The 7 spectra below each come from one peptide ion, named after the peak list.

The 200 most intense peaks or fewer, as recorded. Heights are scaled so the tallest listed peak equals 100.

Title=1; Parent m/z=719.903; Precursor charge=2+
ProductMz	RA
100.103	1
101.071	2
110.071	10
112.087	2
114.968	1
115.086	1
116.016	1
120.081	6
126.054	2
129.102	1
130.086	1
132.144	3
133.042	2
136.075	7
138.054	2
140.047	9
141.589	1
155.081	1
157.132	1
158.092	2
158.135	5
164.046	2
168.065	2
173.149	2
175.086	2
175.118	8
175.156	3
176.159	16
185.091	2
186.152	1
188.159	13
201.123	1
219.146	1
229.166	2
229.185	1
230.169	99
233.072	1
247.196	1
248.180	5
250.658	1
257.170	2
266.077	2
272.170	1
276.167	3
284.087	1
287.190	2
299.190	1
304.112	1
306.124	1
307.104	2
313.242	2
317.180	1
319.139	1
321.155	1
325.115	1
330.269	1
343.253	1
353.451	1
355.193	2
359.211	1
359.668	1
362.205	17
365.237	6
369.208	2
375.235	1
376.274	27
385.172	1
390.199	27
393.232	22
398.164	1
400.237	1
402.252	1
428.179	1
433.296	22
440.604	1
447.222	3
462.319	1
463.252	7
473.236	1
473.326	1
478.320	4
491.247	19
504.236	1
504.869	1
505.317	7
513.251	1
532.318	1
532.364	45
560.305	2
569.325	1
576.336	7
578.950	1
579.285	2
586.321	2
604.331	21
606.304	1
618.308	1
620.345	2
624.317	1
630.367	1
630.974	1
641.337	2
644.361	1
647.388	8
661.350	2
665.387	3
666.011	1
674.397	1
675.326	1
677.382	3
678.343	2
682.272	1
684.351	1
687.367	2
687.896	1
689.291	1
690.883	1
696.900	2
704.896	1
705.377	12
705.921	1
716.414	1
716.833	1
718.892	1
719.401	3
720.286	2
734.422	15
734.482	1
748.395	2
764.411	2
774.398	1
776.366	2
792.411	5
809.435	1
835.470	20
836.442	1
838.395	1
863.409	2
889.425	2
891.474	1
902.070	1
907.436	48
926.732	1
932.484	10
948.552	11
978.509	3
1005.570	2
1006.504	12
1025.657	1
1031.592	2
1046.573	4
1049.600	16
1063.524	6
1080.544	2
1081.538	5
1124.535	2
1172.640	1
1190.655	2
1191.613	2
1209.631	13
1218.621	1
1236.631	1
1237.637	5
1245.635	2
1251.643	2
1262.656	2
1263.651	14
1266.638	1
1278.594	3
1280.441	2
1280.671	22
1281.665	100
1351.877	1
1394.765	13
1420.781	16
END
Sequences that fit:
1. (tmt)-C(cam)TLTSDVGK(tmt) [confident]
Chemical formula: C55[13C]8H109N13[15N]2O20S
Cleavages seen: 8 of 8
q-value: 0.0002
Residues the ladder does not order: none
Fragment ions:
mz,ion
133.042,immonium C(cam)
230.169,whole tag
304.112,TSD internal
362.205,a1
376.274,y1
390.199,b1
433.296,y2
463.252,a2
473.236,b2-H2O
491.247,b2
532.364,y3
576.336,a3
586.321,b3-H2O
604.331,b3
630.367,y4-NH3
647.388,y4
677.382,a4
687.367,b4-H2O
705.377,b4
716.414,y5-H2O
734.422,y5
764.411,a5
774.398,b5-H2O
792.411,b5
835.470,y6
889.425,b6-H2O
907.436,b6
948.552,y7
978.509,a7
1006.504,b7
1031.592,y8-H2O
1049.600,y8
1063.524,b8

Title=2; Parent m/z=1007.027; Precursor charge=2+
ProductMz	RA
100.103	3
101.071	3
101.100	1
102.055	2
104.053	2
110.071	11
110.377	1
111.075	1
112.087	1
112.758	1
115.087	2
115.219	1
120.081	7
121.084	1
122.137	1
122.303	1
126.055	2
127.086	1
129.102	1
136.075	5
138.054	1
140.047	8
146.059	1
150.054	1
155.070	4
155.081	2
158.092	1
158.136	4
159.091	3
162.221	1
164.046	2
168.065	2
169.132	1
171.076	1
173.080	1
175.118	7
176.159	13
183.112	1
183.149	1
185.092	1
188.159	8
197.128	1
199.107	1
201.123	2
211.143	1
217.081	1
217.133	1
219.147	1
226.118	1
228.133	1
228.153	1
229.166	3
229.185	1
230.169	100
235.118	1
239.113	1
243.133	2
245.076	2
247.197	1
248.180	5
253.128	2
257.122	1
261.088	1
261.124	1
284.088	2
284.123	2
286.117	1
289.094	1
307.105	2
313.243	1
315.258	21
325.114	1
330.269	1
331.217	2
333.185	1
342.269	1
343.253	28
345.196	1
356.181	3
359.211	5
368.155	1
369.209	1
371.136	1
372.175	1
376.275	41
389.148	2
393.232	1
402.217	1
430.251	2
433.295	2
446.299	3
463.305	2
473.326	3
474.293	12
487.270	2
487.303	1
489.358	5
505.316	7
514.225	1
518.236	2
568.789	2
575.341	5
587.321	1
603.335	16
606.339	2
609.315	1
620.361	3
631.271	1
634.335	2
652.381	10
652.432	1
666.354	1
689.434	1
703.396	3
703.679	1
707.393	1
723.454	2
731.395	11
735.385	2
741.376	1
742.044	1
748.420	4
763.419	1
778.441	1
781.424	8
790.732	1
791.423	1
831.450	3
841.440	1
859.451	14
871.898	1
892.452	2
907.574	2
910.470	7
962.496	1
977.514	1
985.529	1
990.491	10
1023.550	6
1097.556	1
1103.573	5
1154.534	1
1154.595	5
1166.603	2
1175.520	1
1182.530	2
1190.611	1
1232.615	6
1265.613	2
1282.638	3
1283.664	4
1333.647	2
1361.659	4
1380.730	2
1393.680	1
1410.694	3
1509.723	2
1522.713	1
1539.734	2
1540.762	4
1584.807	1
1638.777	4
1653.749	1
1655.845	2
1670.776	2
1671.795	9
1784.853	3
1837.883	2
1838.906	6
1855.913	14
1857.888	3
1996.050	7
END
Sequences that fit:
1. (tmt)-IMEQQMLEEFEK(tmt) [confident]
Chemical formula: C83[13C]8H147N17[15N]2O27S2
Cleavages seen: 11 of 11
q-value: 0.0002
Residues the ladder does not order: none
Fragment ions:
mz,ion
101.071,immonium Q
102.055,immonium E
104.053,immonium M
120.081,immonium F
121.084,immonium F isotope
230.169,whole tag
243.133,LE internal
257.122,QQ internal
261.088,ME internal
315.258,a1
343.253,b1
371.136,MEQ-H2O internal
372.175,LEE internal
376.275,y1
389.148,MEQ internal
446.299,a2
474.293,b2
487.303,y2-H2O
505.316,y2
568.789,y7-H2O²⁺
575.341,a3
603.335,b3
652.381,y3
703.396,a4
731.395,b4
763.419,y4-H2O
781.424,y4
841.440,b5-H2O
859.451,b5
892.452,y5-H2O
910.470,y5
962.496,a6
990.491,b6
1023.550,y6
1103.573,b7
1154.595,y7
1232.615,b8
1265.613,y8-NH3
1282.638,y8
1361.659,b9
1393.680,y9-NH3
1522.713,y10-NH3
1653.749,y11-NH3
1670.776,y11

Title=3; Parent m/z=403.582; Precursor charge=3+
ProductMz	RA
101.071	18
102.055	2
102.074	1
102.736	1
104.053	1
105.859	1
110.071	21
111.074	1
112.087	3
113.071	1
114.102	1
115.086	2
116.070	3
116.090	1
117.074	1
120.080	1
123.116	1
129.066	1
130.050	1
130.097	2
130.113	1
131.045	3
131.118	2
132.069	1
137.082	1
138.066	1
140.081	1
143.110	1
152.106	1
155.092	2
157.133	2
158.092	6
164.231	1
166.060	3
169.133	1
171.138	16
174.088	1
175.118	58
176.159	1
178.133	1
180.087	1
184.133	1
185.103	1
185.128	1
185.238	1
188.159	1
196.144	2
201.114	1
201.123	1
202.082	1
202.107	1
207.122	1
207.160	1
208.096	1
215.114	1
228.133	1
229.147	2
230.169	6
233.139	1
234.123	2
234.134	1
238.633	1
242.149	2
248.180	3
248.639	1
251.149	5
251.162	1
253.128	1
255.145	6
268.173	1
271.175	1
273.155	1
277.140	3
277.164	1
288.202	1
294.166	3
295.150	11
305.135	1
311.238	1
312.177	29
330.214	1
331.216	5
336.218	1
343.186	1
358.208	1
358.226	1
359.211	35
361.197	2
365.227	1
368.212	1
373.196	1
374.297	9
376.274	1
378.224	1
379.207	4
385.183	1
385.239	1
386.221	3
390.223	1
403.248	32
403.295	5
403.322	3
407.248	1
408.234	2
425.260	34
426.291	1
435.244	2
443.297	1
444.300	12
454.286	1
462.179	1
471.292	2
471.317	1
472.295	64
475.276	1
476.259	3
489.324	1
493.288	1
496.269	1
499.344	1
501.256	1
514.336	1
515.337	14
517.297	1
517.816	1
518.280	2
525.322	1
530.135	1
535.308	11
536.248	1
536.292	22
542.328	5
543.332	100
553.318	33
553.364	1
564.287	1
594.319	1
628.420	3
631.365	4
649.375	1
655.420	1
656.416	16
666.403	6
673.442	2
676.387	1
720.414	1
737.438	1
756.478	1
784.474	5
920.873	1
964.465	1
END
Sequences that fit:
1. (tmt)-ELAIQIHR [confident]
Chemical formula: C51[13C]4H94N15[15N]O14
Cleavages seen: 7 of 7
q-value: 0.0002
Residues the ladder does not order: none
Fragment ions:
mz,ion
101.071,immonium Q
102.055,immonium E
102.074,immonium Q isotope
110.071,immonium H
111.074,immonium H isotope
112.087,immonium R-NH3
157.133,LA-CO internal
158.092,y1-NH3
175.118,y1
185.128,LA internal
230.169,whole tag
242.149,IQ internal
251.149,IH internal
277.164,y4²⁺
294.166,y2-H2O
295.150,y2-NH3
312.177,y2
331.216,a1
359.211,b1
379.207,QIH internal
407.248,y3-H2O
408.234,y3-NH3
425.260,y3
444.300,a2
454.286,b2-H2O
472.295,b2
515.337,a3
517.816,b7²⁺
525.322,b3-H2O
535.308,y4-H2O
536.292,y4-NH3
543.332,b3
553.318,y4
628.420,a4
649.375,y5-NH3
656.416,b4
666.403,y5
720.414,y6-NH3
737.438,y6
756.478,a5
784.474,b5

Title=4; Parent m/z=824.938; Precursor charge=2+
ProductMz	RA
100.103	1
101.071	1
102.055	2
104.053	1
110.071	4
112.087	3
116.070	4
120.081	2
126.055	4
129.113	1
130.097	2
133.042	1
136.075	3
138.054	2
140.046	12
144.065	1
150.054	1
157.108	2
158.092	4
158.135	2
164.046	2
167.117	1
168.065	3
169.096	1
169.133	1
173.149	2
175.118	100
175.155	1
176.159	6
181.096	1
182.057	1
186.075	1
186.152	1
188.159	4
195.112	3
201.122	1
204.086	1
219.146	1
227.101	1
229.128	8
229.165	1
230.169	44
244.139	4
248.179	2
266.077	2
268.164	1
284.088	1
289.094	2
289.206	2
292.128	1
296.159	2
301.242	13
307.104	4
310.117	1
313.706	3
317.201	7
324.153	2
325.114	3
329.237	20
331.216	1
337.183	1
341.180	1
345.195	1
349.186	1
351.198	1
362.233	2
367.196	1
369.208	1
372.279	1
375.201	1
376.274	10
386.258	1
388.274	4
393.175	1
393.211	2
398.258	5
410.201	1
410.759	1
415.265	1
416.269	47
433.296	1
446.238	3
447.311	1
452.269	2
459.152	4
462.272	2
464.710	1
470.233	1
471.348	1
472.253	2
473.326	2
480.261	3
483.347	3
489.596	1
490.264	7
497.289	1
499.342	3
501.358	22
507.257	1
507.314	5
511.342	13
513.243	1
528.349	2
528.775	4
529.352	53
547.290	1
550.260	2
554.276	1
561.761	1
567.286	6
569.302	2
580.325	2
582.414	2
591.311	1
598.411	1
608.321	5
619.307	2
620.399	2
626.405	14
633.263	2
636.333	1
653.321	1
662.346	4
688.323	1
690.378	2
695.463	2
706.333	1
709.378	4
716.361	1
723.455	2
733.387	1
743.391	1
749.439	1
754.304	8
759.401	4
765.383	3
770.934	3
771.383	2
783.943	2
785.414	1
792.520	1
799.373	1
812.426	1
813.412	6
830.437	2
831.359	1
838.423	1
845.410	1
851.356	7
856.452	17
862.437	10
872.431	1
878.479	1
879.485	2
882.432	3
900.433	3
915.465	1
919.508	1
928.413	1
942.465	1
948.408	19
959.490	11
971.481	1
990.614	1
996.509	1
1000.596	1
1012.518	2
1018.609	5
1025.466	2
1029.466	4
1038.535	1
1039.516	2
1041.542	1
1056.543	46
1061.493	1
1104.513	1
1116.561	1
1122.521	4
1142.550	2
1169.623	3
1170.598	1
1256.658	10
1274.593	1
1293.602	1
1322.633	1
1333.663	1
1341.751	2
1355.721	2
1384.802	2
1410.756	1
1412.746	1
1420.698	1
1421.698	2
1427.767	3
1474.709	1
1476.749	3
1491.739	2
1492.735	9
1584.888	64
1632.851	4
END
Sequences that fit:
1. (tmt)-SYQYEEIMK(tmt) [fairly confident]
Chemical formula: C69[13C]8H119N13[15N]2O22S
Cleavages seen: 8 of 8
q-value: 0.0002
Residues the ladder does not order: none
Fragment ions:
mz,ion
101.071,immonium Q
102.055,immonium E
104.053,immonium M
136.075,immonium Y
230.169,whole tag
289.206,a1
317.201,b1
376.274,y1
452.269,a2
480.261,b2
507.314,y2
580.325,a3
608.321,b3
620.399,y3
743.391,a4
749.439,y4
771.383,b4
872.431,a5
878.479,y5
900.433,b5
1029.466,b6
1041.542,y6
1142.550,b7

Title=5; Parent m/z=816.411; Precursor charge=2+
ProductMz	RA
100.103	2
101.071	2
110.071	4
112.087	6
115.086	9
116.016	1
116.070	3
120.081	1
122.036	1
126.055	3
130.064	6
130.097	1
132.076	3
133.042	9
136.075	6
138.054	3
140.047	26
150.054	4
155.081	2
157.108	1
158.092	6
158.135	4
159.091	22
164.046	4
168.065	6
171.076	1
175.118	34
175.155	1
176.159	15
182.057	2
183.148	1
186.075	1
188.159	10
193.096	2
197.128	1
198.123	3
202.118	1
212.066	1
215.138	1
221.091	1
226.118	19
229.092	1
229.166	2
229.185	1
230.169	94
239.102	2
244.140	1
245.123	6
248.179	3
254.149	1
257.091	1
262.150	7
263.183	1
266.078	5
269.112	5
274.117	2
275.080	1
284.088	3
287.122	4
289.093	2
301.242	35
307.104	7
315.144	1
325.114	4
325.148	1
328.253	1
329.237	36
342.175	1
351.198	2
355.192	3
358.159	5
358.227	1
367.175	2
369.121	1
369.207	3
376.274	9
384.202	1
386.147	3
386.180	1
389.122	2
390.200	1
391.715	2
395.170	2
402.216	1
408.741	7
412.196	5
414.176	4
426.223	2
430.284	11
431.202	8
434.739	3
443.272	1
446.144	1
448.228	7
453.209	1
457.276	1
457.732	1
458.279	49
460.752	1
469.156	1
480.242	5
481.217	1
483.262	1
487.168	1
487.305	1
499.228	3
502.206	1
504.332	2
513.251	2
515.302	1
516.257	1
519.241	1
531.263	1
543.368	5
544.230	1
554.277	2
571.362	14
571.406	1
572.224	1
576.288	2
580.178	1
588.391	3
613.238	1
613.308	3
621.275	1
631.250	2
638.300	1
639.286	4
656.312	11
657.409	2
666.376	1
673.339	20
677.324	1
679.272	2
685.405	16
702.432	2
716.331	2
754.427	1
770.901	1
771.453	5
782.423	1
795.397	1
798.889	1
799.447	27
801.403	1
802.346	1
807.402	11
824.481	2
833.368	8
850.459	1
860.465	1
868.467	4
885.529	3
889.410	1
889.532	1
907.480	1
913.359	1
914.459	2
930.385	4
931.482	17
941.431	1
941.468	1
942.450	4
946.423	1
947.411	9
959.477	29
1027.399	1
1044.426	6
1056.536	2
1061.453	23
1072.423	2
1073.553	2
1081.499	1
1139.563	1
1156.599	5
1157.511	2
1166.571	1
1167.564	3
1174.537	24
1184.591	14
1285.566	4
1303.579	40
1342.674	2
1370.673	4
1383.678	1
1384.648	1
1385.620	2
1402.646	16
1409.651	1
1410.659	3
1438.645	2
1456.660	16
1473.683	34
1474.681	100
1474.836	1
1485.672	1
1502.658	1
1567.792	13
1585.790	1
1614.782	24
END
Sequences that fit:
1. (tmt)-VEINNC(cam)PQWSR [confident]
Chemical formula: C67[13C]4H111N20[15N]O21S
Cleavages seen: 10 of 10
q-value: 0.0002
Residues the ladder does not order: none
Fragment ions:
mz,ion
101.071,immonium Q
112.087,immonium R-NH3
133.042,immonium C(cam)
157.108,y1-H2O
158.092,y1-NH3
159.091,immonium W
175.118,y1
198.123,PQ-CO internal
226.118,PQ internal
229.092,NN internal
230.169,whole tag
244.140,y2-H2O
245.123,y2-NH3
262.150,y2
274.117,WS internal
275.080,NC(cam) internal
301.242,a1
315.144,QW internal
329.237,b1
342.175,INN internal
386.147,C(cam)PQ internal
389.122,NNC(cam) internal
412.196,PQW internal
430.284,a2
431.202,y3-NH3
448.228,y3
458.279,b2
499.228,PQWS internal
502.206,INNC(cam) internal
543.368,a3
571.362,b3
572.224,C(cam)PQW internal
576.288,y4
656.312,y5-NH3
657.409,a4
673.339,y5
685.405,b4
771.453,a5
782.423,b5-NH3
799.447,b5
807.402,p-H2O²⁺
833.368,y6
930.385,y7-NH3
931.482,a6
941.468,b6-H2O
942.450,b6-NH3
947.411,y7
959.477,b6
1044.426,y8-NH3
1056.536,b7
1061.453,y8
1156.599,a8
1157.511,y9-NH3
1166.571,b8-H2O
1167.564,b8-NH3
1174.537,y9
1184.591,b8
1285.566,y10-H2O
1303.579,y10
1342.674,a9
1370.673,b9

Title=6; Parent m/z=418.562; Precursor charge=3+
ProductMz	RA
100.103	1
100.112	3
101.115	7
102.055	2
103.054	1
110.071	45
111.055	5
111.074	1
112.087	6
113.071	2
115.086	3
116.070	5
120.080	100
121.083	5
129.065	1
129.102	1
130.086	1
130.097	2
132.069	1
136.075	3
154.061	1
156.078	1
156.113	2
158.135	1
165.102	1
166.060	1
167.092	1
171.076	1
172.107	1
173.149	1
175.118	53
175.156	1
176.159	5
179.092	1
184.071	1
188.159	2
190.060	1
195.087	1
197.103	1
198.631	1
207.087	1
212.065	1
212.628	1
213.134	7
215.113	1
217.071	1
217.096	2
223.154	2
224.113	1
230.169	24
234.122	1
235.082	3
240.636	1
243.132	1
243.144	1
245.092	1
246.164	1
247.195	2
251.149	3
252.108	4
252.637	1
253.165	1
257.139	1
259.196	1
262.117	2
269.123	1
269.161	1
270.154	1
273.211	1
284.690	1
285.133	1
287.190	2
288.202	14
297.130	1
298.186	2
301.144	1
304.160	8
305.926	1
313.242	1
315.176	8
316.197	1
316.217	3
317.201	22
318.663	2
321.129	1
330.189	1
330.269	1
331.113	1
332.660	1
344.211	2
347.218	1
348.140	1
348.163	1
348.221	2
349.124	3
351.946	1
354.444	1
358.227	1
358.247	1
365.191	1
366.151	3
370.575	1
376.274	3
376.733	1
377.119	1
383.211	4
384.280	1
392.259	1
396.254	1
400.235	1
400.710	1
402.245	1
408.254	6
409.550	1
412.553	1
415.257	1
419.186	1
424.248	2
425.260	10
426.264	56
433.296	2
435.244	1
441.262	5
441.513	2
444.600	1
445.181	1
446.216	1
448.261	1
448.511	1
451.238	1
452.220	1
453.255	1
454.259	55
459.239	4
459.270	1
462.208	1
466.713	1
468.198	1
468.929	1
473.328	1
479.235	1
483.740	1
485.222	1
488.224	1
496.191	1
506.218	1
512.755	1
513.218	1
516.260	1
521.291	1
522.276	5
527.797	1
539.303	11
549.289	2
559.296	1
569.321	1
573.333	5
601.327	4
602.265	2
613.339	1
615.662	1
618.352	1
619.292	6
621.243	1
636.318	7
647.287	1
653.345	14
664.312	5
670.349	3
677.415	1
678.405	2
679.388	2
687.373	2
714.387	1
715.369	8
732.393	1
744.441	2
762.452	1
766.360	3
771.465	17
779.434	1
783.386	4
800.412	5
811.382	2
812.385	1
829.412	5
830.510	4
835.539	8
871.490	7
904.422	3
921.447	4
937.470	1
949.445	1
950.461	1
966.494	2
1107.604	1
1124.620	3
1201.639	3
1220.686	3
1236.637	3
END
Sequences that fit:
1. (tmt)-SHFNNHLR [confident]
Chemical formula: C52[13C]4H85N18[15N]O14
Cleavages seen: 7 of 7
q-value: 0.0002
Residues the ladder does not order: none
Fragment ions:
mz,ion
110.071,immonium H
111.074,immonium H isotope
112.087,immonium R-NH3
120.080,immonium F
121.083,immonium F isotope
175.118,y1
213.134,y3²⁺
223.154,HL-CO internal
224.113,NH-CO internal
230.169,whole tag
234.122,FN-CO internal
251.149,HL internal
252.108,NH internal
257.139,HF-CO internal
262.117,FN internal
270.154,y4²⁺
285.133,HF internal
288.202,y2
317.201,b1
318.663,y5-NH3²⁺
365.191,NHL internal
366.151,NNH internal
400.710,y6²⁺
412.553,p-H2O³⁺
425.260,y3
426.264,a2
454.259,b2
479.235,NNHL internal
483.740,b6²⁺
513.218,HFNN internal
521.291,y4-H2O
522.276,y4-NH3
539.303,y4
573.333,a3
601.327,b3
636.318,y5-NH3
653.345,y5
687.373,a4
715.369,b4
783.386,y6-NH3
800.412,y6
829.412,b5
937.470,y7
949.445,b6-NH3

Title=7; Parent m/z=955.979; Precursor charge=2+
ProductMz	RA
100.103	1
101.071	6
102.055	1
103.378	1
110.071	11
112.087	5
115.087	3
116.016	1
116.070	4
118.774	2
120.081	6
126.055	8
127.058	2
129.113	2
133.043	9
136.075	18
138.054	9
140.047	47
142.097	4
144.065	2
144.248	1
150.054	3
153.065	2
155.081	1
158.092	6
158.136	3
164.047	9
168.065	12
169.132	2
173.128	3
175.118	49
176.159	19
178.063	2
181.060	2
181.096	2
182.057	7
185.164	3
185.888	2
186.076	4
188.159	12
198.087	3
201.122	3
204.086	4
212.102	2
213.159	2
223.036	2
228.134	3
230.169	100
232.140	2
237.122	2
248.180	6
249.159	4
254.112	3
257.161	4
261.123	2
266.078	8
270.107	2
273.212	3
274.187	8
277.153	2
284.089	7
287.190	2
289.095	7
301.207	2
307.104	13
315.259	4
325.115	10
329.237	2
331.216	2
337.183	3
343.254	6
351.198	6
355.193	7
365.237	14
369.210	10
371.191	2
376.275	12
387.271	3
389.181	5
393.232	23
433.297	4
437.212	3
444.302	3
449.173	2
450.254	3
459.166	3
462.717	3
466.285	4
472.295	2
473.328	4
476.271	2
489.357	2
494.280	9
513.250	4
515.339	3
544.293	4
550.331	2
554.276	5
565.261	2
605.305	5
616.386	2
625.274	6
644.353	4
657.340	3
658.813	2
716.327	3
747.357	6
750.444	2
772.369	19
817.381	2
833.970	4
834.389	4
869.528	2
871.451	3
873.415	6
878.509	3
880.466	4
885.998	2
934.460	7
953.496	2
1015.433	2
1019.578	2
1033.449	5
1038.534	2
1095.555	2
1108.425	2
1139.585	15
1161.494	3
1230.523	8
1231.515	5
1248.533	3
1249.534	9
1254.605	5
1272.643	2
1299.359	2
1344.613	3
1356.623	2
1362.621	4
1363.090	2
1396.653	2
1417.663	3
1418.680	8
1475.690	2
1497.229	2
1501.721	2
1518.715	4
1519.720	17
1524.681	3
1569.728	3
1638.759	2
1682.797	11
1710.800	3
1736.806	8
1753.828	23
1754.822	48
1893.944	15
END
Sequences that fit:
1. (tmt)-YTYDTC(cam)QSIYIVR [confident]
Chemical formula: C83[13C]4H132N19[15N]O26S
Cleavages seen: 12 of 12
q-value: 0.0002
Residues the ladder does not order: none
Fragment ions:
mz,ion
101.071,immonium Q
112.087,immonium R-NH3
129.113,immonium R
133.043,immonium C(cam)
136.075,immonium Y
158.092,y1-NH3
175.118,y1
230.169,whole tag
257.161,y2-NH3
274.187,y2
365.237,a1
387.271,y3
393.232,b1
466.285,a2
476.271,b2-H2O
494.280,b2
550.331,y4
657.340,b3
750.444,y6
772.369,b4
873.415,b5
878.509,y7
1015.433,b6-H2O
1033.449,b6
1038.534,y8
1139.585,y9
1161.494,b7
1230.523,b8-H2O
1248.533,b8
1254.605,y10
1417.663,y11
1518.715,y12
1524.681,b10

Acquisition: The sample originates from Nematostella vectensis. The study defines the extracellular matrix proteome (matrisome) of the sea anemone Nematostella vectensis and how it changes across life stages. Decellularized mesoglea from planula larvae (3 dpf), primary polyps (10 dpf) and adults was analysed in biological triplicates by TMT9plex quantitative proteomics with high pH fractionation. Digestion enzyme: trypsin. Run on Q Exactive.